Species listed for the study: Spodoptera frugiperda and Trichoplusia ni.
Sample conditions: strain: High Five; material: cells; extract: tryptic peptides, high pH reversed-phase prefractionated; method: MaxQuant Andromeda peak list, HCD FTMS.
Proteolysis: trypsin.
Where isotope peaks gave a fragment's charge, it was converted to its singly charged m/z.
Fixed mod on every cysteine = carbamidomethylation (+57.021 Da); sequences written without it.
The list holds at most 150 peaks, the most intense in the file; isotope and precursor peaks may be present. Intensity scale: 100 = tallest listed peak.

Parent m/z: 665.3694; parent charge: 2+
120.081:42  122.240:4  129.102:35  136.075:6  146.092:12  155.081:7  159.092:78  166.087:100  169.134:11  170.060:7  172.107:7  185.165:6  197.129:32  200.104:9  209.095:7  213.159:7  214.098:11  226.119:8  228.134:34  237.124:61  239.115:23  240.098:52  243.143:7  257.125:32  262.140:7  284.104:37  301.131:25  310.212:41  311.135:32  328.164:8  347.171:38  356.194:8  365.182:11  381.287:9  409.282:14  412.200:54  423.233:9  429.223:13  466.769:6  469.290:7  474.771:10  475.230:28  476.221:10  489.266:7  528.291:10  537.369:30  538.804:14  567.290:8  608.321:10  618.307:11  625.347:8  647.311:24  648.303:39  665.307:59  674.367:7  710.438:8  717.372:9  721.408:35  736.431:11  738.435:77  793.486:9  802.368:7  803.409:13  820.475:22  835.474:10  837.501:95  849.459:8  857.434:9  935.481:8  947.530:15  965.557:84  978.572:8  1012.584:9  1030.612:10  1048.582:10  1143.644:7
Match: WNKPVLVQQAF
Probability: 99%
Modifications: none; Elemental formula: C64H96N16O15; Monoisotopic mass: 1328.7241 Da; Matched intensity: 66%; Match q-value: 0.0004; From protein: Dolichyl-diphosphooligosaccharide--protein glycosyltransferase subunit 2 (LOC113496346, A0A7E5VSK8); Residues: 414-424; Neutral mass: 1328.724 Da; Order not fixed by the main ion series: P4-V5
Ions assigned:
166.087 y1
237.124 y2
365.182 y3
1143.644 y10
301.131 b2
429.223 b3
625.347 b5
738.435 b6
837.501 b7
965.557 b8
347.171 y3-18
475.230 y4-18
476.221 y4-17
1012.584 y9-17
284.104 b2-17
412.200 b3-17
608.321 b5-17
721.408 b6-17
820.475 b7-17
474.771 b8-17^2
538.804 b9-17^2
710.438 a6
169.134 internal-PV-28
172.107 internal-QA-28
185.165 internal-VL-28
197.129 internal-PV
200.104 internal-QA
213.159 internal-VL
228.134 internal-VQ
243.143 internal-NK
257.125 internal-QQ
310.212 internal-PVL
328.164 internal-QQA
356.194 internal-VQQ
409.282 internal-PVLV
120.081 imm. F
159.092 imm. W